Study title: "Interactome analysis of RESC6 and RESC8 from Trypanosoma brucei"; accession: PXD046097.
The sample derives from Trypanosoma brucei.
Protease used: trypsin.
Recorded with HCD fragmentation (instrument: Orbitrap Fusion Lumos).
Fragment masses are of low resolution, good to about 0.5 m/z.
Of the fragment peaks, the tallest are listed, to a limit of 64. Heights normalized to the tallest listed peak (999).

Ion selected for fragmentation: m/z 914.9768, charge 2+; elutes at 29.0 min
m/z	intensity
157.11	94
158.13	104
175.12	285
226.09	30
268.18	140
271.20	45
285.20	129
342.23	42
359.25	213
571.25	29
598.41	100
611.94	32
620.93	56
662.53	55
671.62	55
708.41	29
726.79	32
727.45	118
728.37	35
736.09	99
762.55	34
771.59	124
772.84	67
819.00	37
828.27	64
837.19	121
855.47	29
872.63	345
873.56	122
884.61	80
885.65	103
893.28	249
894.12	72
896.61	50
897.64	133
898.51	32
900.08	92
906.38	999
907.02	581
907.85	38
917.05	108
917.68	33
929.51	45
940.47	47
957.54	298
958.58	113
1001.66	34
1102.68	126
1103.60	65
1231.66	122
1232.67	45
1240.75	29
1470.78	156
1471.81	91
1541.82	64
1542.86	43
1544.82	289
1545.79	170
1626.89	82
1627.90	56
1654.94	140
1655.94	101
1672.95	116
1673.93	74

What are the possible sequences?
RKPSEETEPSVTEAIR
Estimated probability: 0.99
Other contenders: none close

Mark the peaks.
906.38 -> parent-H2O(2+); 872.63 -> y8; 957.54 -> b8; 1544.82 -> y14; 175.12 -> y1; 359.25 -> y3; 1545.79 -> y14 isotope; 1470.78 -> b13; 1654.94 -> b15; 268.18 -> b2-NH3; 285.20 -> b2; 1102.68 -> y10; 771.59 -> b14(2+); 1231.66 -> y11; 873.56 -> y8 isotope; 837.19 -> y15(2+); 727.45 -> b6; 1672.95 -> y15; 958.58 -> b8 isotope; 158.13 -> y1-NH3; 1655.94 -> b15 isotope; 598.41 -> b5; 736.09 -> b13(2+); 157.11 -> y1-H2O; 1471.81 -> b13 isotope; 1626.89 -> a15; 1673.93 -> y15 isotope; 1103.60 -> y10 isotope; 1541.82 -> b14; 620.93 -> b11(2+); 940.47 -> b8-NH3; 929.51 -> a8; 1232.67 -> y11 isotope; 271.20 -> y2-NH3; 1542.86 -> b14 isotope; 342.23 -> y3-NH3; 728.37 -> b6 isotope; 1001.66 -> y9; 1240.75 -> b11; 855.47 -> y8-NH3

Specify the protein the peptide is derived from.
Uncharacterized protein (Tb10.26.0630, Q389K6), residues 491 to 506.

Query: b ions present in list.
b2, b5, b6, b8, b11, b13, b14 and b15.